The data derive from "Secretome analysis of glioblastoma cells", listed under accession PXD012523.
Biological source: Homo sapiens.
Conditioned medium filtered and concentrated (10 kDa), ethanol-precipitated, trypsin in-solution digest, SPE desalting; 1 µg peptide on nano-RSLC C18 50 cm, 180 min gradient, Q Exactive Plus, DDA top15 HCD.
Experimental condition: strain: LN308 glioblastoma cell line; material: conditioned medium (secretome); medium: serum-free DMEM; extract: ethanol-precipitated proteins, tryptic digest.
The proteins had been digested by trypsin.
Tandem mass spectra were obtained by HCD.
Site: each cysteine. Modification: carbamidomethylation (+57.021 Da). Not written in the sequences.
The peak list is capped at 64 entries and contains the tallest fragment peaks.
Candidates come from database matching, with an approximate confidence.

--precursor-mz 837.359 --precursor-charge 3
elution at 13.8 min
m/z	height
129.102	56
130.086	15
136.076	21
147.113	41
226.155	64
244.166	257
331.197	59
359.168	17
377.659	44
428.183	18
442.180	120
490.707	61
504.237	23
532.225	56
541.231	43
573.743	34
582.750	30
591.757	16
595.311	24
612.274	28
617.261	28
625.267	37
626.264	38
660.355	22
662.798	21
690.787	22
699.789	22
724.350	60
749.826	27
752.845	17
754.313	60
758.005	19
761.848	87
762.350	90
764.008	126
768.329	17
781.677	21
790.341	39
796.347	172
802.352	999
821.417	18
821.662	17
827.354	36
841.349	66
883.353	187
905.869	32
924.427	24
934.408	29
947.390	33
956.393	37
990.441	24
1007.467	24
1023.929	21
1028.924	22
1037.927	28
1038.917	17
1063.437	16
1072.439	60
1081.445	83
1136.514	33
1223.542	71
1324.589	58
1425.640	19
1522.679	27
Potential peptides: unidentified
Precursor neutral mass: 2509.055 Da